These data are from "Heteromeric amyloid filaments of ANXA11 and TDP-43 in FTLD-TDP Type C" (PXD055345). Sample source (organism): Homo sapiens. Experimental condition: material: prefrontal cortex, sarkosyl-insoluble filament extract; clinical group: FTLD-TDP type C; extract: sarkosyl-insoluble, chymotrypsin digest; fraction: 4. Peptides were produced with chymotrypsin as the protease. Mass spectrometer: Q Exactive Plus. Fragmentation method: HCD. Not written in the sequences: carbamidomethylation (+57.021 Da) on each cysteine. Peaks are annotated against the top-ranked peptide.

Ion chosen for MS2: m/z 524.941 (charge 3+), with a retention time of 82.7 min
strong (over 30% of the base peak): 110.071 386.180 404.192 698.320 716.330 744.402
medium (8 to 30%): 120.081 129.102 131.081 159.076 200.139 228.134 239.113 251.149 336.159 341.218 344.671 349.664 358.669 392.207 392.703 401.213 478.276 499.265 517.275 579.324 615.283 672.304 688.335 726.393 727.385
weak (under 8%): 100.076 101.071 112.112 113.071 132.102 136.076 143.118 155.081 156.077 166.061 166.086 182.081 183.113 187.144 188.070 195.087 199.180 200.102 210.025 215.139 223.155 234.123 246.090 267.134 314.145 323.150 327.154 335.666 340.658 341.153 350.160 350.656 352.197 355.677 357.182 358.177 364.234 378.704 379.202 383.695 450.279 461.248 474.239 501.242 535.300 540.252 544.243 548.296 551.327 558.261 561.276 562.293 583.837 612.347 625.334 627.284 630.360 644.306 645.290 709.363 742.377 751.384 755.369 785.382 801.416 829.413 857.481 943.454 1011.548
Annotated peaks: 166.086 [y1 +F]; 267.134 [y2 +T]; 404.192 [y3 +H]; 517.275 [y4 +I]; 630.360 [y5 +L]; 744.402 [y6 +N]; 857.481 [y7 +I]; 751.384 [y13^2]; 159.076 [b2 +AS]; 501.242 [b5 +ARD]; 615.283 [b6 +N]; 716.330 [b7 +T]; 358.669 [b7^2]; 829.413 [b8 +I]; 943.454 [b9 +N]; 386.180 [y3-18]; 499.265 [y4-18]; 612.347 [y5-18]; 726.393 [y6-18]; 698.320 [b7-18]; 349.664 [b7-18^2]; 131.081 [a2]; 688.335 [a7]; 801.416 [a8]; 187.144 [internal TI-28]; 200.139 [internal IN-28]; 215.139 [internal TI]; 223.155 [internal IH-28]; 228.134 [internal IN]; 239.113 [internal HT]; 251.149 [internal IH]; 341.218 [internal INL]; 352.197 [internal IHT]; 364.234 [internal LIH]; 478.276 [internal NLIH]; 110.071 [H immonium]; 120.081 [F immonium]
Call: ASARDNTINLIHTF
Assignment confidence: 99%
From protein: Actin-related protein 2/3 complex subunit 2 (ARPC2, O15144) | Residues: 234-247 | Termini: one end was not made by the enzyme | Order taken from the database: A3-D5